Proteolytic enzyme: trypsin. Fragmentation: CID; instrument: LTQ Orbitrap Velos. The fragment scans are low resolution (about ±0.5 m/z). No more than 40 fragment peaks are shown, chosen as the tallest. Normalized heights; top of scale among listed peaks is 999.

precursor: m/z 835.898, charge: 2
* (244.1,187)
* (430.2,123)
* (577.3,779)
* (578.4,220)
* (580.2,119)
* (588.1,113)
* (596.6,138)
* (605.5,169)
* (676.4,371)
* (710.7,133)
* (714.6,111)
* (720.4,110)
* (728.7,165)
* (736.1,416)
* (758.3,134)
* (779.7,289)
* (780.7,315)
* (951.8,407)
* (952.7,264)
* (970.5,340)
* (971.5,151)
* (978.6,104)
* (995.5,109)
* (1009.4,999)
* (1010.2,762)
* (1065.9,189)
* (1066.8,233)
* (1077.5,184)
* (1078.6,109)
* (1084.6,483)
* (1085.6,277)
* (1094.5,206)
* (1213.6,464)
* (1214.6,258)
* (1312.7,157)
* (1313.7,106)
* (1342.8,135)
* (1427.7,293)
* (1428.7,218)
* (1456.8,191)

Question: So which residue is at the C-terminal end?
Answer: Lysine, symbol K.

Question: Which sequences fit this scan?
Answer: ITNEENFFVFADPK (0.90)

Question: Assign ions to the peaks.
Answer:
* 244.1 = y2+
* 430.2 = y4+
* 577.3 = y5+
* 578.4 = y5+ isotope
* 676.4 = y6+
* 779.7 = y13++
* 970.5 = y8+
* 971.5 = y8+ isotope
* 995.5 = b8+
* 1077.5 = b9-NH3+
* 1078.6 = b9-NH3+ isotope
* 1084.6 = y9+
* 1085.6 = y9+ isotope
* 1094.5 = b9+
* 1213.6 = y10+
* 1214.6 = y10+ isotope
* 1312.7 = b11+
* 1313.7 = b11+ isotope
* 1342.8 = y11+
* 1427.7 = b12+
* 1428.7 = b12+ isotope
* 1456.8 = y12+